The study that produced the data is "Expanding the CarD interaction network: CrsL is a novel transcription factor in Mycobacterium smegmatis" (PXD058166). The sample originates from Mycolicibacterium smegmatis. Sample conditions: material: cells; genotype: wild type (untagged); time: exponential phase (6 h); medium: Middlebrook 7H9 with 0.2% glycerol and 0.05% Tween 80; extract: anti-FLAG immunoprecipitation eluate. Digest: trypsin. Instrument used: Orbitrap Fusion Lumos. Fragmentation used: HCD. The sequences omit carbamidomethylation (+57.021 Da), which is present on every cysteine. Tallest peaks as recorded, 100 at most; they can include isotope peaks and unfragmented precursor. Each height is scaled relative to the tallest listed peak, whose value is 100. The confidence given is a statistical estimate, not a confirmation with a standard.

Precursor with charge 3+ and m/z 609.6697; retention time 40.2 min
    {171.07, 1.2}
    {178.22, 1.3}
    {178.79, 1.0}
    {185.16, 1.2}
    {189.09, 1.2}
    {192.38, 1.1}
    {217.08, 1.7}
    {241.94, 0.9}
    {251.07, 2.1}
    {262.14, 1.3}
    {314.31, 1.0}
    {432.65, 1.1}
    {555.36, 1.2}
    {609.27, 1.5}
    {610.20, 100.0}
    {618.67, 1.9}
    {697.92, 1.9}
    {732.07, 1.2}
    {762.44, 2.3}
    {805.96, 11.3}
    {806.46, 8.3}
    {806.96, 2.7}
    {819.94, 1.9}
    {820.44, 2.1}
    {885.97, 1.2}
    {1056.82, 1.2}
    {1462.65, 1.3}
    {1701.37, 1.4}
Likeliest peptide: SESEGVEPSRRVVILLG
Confidence in the match: 90%
Other contenders: none in contention
PTMs: none
Explained intensity: 22%
Bond coverage: 5 of 16
Source protein: R3H domain-containing protein (MSMEG_6941, A0R7J6)
Neutral mass: 1825.987 Da
Stretches of unproven order: S1-E2, G5-E7, P8-L15, L16-G17
Peak identities: [(189.09, "a2+"), (217.08, "b2+"), (555.36, "y10++"), (697.92, "y13++"), (762.44, "y14++"), (805.96, "y15++"), (806.46, "y15++ 13C"), (806.96, "y15++ 13C2"), (819.94, "b15++"), (820.44, "b15++ 13C")]